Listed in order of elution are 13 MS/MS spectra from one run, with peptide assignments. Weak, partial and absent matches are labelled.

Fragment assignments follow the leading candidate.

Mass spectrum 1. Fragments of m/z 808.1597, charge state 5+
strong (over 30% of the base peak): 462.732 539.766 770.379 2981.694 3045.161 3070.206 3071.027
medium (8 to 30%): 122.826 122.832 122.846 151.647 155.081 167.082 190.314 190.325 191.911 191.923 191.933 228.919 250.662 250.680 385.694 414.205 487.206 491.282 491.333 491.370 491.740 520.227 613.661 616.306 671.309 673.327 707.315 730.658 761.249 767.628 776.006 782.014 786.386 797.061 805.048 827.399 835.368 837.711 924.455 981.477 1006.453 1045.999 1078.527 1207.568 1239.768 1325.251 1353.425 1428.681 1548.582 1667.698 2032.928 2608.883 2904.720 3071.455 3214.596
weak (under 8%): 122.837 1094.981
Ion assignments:
y8 2+	385.694
y9 2+	414.205
y10 2+	462.732
int. PGGHGN	520.227
y12 2+	539.766
y6	616.306
y7	673.327
b9 2+	707.315
y8	770.379
b11-H3PO4 2+	786.386
y9	827.399
b11 2+	835.368
b21 3+	837.711
y10	924.455
y11	981.477
b17-H3PO4 2+	1045.999
y12	1078.527
b17 2+	1094.981
y16-H3PO4	1428.681
Top candidate: [TMTpro]-RDSDM[Oxidation]AS[Phospho]HIQQPGGHGNPGPAPSPS[Phospho]PGPGPGPGASER
Conf.: 0.40
Could also be: [TMTpro]-RDSDM[Oxidation]AS[Phospho]HIQQPGGHGNPGPAPS[Phospho]PSPGPGPGPGASER, 0.20; [TMTpro]-RDS[Phospho]DM[Oxidation]ASHIQQPGGHGNPGPAPSPS[Phospho]PGPGPGPGASER, 0.15; [TMTpro]-RDS[Phospho]DM[Oxidation]ASHIQQPGGHGNPGPAPS[Phospho]PSPGPGPGPGASER, 0.10

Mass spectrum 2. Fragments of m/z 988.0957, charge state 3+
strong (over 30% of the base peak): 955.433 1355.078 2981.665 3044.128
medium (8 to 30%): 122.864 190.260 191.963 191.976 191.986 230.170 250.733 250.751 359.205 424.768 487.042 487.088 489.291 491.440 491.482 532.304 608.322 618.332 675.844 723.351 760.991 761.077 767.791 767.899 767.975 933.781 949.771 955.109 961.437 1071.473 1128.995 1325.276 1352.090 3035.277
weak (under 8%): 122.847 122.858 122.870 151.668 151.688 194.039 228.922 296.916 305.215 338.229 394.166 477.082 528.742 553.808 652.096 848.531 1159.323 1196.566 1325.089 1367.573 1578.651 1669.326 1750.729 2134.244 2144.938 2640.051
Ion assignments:
cleaved tag	305.215
y3	359.205
y5 2+	424.768
y6 2+	489.291
y7 2+	553.808
b3	608.322
y8 2+	618.332
y9 2+	675.844
b4	723.351
y5	848.531
y14 2+	955.433
y16-H3PO4 2+	1071.473
y17-H3PO4 2+	1128.995
Top candidate: [TMTpro]-STDDYS[Phospho]EADEDDEEEGK[TMTpro]PSR
Conf.: 0.85
Could also be: [TMTpro]-STDDY[Phospho]SEADEDDEEEGK[TMTpro]PSR, 0.05

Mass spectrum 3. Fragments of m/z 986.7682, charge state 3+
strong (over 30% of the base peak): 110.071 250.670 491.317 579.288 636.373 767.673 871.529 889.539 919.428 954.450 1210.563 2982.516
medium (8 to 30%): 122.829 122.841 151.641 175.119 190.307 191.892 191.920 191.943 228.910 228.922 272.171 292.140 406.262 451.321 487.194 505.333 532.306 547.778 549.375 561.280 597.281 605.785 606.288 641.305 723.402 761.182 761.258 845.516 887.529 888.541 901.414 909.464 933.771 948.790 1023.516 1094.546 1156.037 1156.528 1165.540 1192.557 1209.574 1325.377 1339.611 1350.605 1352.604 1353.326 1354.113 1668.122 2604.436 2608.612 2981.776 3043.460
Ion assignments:
immonium H	110.071
y1	175.119
y2	272.171
int. PGH	292.140
b1	406.262
b2	505.333
y5-H2O	561.280
y5	579.288
y11 2+	605.785
b3	636.373
y12 2+	641.305
b4	723.402
y8-H2O	901.414
b6	909.464
y8	919.428
b7	1023.516
b8	1094.546
b9-NH3	1192.557
b9	1209.574
y11	1210.563
Top candidate: [TMTpro]-TVMSGENADEAS[Phospho]TAPGHPQDGSYPR
Conf.: 0.65
Could also be: [TMTpro]-TVMSGENADEAST[Phospho]APGHPQDGSYPR, 0.35

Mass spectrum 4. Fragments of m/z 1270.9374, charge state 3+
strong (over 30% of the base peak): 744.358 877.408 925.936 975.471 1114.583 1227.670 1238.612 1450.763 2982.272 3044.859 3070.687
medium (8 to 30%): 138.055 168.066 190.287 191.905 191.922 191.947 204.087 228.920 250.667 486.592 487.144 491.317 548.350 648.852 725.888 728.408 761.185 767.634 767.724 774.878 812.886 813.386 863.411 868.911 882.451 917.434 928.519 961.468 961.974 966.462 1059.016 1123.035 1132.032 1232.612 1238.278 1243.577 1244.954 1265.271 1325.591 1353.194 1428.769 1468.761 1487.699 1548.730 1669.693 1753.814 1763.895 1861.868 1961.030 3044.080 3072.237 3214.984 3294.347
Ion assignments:
b2	548.350
y14-H3PO4 2+	648.852
y16-H3PO4 2+	725.888
y8	728.408
b12 2+	744.358
y16 2+	774.878
b13 2+	812.886
b13 2+ M+1	813.386
b14 2+	877.408
y19-H3PO4 2+	882.451
b15 2+	925.936
y10	928.519
b16-H2O 2+	966.462
b16 2+	975.471
b7	1114.583
b19-H2O 2+	1123.035
b19 2+	1132.032
y13	1227.670
p-H3PO4 3+	1238.278
p-H3PO4 3+ M+1	1238.612
b22-H3PO4 2+	1243.577
p-NH3 3+	1265.271
y16-H3PO4	1450.763
b12	1487.699
y16	1548.730
b14	1753.814
y19-H3PO4	1763.895
y19	1861.868
Top candidate: [TMTpro]-SRPPEQDGSGGDHEPVPSEPGS[Phospho]PTTTVAATAAAPR
Conf.: 0.90

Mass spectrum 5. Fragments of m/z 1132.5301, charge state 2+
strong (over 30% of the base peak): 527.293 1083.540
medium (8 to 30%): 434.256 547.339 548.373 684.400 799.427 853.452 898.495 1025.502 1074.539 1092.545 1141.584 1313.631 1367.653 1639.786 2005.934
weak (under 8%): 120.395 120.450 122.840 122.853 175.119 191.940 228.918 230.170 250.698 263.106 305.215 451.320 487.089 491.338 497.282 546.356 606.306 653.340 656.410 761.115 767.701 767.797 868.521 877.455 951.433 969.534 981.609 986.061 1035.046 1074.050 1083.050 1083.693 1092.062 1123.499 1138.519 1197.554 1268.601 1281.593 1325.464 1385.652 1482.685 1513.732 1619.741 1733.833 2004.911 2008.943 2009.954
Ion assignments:
y1	175.119
cleaved tag	305.215
b1	434.256
y5	527.293
b2	547.339
y7-H3PO4	653.340
a3	656.410
b3	684.400
b4	799.427
y9-H3PO4	853.452
b5	898.495
y9	951.433
b6	969.534
y11-H3PO4	1025.502
p-H3PO4 2+	1083.540
b8	1141.584
y13-H3PO4	1197.554
y14-H3PO4	1268.601
b10	1313.631
y15-H3PO4	1367.653
y16-H3PO4	1482.685
b12	1513.732
y17-H3PO4	1619.741
b14-H3PO4	1639.786
Top candidate: [TMTpro]-EIHDVAGDGDSLGS[Phospho]PGPTR
Conf.: 0.99

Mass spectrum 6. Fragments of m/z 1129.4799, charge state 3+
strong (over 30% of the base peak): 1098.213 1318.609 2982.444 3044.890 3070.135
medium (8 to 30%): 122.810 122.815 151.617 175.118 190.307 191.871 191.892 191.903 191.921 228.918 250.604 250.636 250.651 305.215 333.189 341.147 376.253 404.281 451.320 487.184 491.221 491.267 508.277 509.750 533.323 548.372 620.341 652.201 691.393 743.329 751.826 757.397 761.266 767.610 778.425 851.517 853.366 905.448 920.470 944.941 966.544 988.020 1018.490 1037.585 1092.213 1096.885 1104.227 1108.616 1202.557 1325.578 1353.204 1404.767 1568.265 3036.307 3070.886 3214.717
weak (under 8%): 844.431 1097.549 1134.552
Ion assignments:
y1	175.118
cleaved tag	305.215
y3	333.189
b1	404.281
y10 2+	509.750
b2	533.323
y6	620.341
b4	691.393
y15-H3PO4 2+	751.826
y7	757.397
b5	778.425
y8	844.431
y10	1018.490
b9-CH4SO	1134.552
Top candidate: [TMTpro]-VESASM[Oxidation]TGDSVSEADGNES[Phospho]DSSSHSSLSAR
Conf.: 0.80
Could also be: something unlisted, 0.20

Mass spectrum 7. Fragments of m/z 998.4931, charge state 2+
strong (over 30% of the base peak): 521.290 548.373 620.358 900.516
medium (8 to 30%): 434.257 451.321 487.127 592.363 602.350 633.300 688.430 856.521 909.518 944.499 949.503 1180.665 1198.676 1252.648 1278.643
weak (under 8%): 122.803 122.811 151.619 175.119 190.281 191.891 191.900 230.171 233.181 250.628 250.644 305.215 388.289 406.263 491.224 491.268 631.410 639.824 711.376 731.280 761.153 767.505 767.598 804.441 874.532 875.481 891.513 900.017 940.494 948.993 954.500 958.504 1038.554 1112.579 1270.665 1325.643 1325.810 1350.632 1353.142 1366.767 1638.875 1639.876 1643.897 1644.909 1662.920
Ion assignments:
cleaved tag	305.215
a1	406.263
b1	434.257
y1	451.321
b2	521.290
y2	548.373
a3	592.363
b3-H2O	602.350
b3	620.358
y3-H3PO4	631.410
y10-H3PO4 2+	639.824
y4-H3PO4	688.430
y3-H2O	711.376
b5	804.441
y6-H3PO4	856.521
b6	875.481
b7-H3PO4	944.499
p-H3PO4 2+	949.503
y6	954.500
y10-H3PO4	1278.643
b11-H3PO4	1350.632
Top candidate: [TMTpro]-ESVPSAS[Phospho]PAGT[Phospho]PK[TMTpro]
Conf.: 0.99

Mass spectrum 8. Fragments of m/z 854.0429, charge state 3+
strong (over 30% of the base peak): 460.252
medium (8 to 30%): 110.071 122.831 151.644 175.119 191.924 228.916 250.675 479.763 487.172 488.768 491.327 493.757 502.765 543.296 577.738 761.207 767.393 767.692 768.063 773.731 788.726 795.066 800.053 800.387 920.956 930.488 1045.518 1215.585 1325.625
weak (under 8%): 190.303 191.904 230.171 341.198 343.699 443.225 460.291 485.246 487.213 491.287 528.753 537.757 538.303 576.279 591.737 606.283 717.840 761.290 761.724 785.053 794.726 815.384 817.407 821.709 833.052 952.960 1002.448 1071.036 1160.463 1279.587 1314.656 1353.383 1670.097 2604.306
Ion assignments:
immonium H	110.071
y1	175.119
y4-NH3	443.225
y4	460.252
b6 2+	591.737
y7-NH3	800.387
y7	817.407
y8	930.488
y9	1045.518
y11-CH4SO	1215.585
y11	1279.587
y12-CH4SO	1314.656
Top candidate: [TMTpro]-RS[Phospho]SSY[Phospho]HVSM[Oxidation]DLLEDPTSR
Conf.: 0.25
Could also be: [TMTpro]-RSSS[Phospho]Y[Phospho]HVSM[Oxidation]DLLEDPTSR, 0.20; [TMTpro]-RSS[Phospho]SY[Phospho]HVSM[Oxidation]DLLEDPTSR, 0.20; [TMTpro]-RS[Phospho]SS[Phospho]YHVSM[Oxidation]DLLEDPTSR, 0.10; something unlisted, 0.25

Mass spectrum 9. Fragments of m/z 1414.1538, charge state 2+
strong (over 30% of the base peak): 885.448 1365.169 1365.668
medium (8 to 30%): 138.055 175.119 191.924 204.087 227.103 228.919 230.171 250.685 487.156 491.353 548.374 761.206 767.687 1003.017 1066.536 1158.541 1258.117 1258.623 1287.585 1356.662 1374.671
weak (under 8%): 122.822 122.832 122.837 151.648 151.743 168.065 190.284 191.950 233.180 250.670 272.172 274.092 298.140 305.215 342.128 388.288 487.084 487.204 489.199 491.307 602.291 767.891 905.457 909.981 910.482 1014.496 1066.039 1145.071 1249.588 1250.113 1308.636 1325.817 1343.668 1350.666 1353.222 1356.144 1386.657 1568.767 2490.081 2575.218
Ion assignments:
y1	175.119
int. PEA	298.140
cleaved tag	305.215
y4	602.291
y7	885.448
y13 2+	909.981
y13 2+ M+1	910.482
y15 2+	1003.017
y8	1014.496
y17-H3PO4 2+	1066.039
y17-H3PO4 2+ M+1	1066.536
y19-H3PO4 2+	1145.071
y10	1158.541
y20-H2O 2+	1249.588
y21-H3PO4 2+	1258.117
y21-H3PO4 2+ M+1	1258.623
y11	1287.585
y22-H3PO4 2+	1308.636
b11-H3PO4	1343.668
p-H3PO4 2+	1365.169
p-H3PO4 2+ M+1	1365.668
y12	1386.657
Top candidate: [Acetyl]-ATPEASGS[Phospho]GEK[TMTpro]VEGSEPSVTYYR
Conf.: 0.85
Could also be: [Acetyl]-ATPEAS[Phospho]GSGEK[TMTpro]VEGSEPSVTYYR, 0.10

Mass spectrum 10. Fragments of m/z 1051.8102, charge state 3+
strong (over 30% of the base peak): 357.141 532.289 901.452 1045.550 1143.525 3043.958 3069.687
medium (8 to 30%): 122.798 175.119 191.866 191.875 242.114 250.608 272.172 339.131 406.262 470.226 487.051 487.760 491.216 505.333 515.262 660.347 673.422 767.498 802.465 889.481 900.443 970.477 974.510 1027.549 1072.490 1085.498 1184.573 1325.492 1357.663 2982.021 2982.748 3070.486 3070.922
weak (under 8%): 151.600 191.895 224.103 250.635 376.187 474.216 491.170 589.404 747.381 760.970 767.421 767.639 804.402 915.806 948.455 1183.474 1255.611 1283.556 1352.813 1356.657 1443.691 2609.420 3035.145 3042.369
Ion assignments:
y1	175.119
int. PGS-H2O	224.103
int. PGS	242.114
int. PGSD	357.141
b1	406.262
int. PGSDL	470.226
b2	505.333
y4-NH3	515.262
y4	532.289
y5	660.347
b4-H3PO4	673.422
y6	747.381
b5-H3PO4	802.465
y7	804.402
b5	900.443
y8	901.452
y9-H3PO4	970.477
b7-H3PO4	974.510
b8-H3PO4	1045.550
b7	1072.490
y10-H3PO4	1085.498
b8	1143.525
y10	1183.474
y11-H3PO4	1184.573
y12-H3PO4	1255.611
y13-H3PO4	1356.657
y13-H3PO4 M+1	1357.663
y14-H3PO4	1443.691
Top candidate: [TMTpro]-TVS[Phospho]VEGDAPGSDLSTAVDS[Phospho]PGSQPPYR
Conf.: 0.99

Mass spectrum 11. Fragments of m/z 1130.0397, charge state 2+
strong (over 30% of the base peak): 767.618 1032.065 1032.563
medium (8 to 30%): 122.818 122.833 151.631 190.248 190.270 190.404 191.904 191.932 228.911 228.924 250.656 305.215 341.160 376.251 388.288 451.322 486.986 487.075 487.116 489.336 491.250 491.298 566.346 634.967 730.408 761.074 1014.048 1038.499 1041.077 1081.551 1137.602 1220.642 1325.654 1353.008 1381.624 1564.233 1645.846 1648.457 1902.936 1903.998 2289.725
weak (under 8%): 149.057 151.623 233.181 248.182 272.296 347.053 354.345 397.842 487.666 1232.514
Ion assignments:
cleaved tag	305.215
b1	376.251
y1	451.322
b2	489.336
y2	566.346
b5-H3PO4	730.408
y7	1137.602
y8-H3PO4	1220.642
Top candidate: [TMTpro]-AIS[Phospho]GDLT[Phospho]AEEELDK[TMTpro]
Conf.: 0.90

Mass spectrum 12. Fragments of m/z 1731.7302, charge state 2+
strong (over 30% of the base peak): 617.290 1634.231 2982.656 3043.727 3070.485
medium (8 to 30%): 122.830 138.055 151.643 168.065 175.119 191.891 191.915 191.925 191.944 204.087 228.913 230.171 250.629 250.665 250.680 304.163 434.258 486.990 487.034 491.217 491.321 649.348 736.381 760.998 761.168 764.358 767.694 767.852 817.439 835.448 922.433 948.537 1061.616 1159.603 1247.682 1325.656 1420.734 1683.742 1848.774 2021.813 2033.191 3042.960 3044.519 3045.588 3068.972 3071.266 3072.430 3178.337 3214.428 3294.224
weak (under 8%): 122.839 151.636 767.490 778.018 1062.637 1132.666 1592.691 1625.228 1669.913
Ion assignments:
y1	175.119
y2	304.163
b1	434.258
y5	617.290
b3	649.348
b4	736.381
y6	764.358
b5-H2O	817.439
b5	835.448
y8	922.433
b6	948.537
b7	1061.616
b8	1132.666
b9	1247.682
Top candidate: [TMTpro]-ESQSVLIADGDGS[Phospho]EVS[Phospho]DEEEASFPSEER
Conf.: 0.85
Could also be: [TMTpro]-ESQSVLIADGDGS[Phospho]EVSDEEEAS[Phospho]FPSEER, 0.10

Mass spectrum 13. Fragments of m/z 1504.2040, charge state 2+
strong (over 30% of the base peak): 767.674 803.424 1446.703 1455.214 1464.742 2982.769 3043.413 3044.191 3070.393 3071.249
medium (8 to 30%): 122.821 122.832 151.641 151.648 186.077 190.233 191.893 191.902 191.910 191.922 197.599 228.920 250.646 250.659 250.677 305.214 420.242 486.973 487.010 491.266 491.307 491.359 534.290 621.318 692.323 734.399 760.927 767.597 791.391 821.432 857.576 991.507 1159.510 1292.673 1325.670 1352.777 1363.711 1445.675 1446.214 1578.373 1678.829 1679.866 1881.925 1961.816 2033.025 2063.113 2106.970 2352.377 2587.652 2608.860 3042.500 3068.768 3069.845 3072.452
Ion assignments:
cleaved tag	305.214
b1	420.242
b2	534.290
b3	621.318
y6	692.323
b4	734.399
y7	791.391
b5-H2O	803.424
b5	821.432
y9	991.507
y12	1292.673
y13	1363.711
b11-H3PO4	1445.675
p-H3PO4 2+	1455.214
Top candidate: [TMTpro]-DNSISPES[Phospho]DVDTASTISLVTGETER
Conf.: 0.70
Could also be: [TMTpro]-DNSIS[Phospho]PESDVDTASTISLVTGETER, 0.30

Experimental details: Sample: Mus musculus. Whole brains snap-frozen, trypsin-digested, fractionated by solid-phase extraction; phosphopeptides enriched by site-specific antibody immunoaffinity (protein A beads); LC-MS/MS on Orbitrap Fusion. Experimental condition: material: whole brain; time: postnatal day 21; extract: phosphopeptide immunoaffinity enrichment. Digestion: trypsin. Fragmentation: HCD; instrument: Orbitrap Fusion.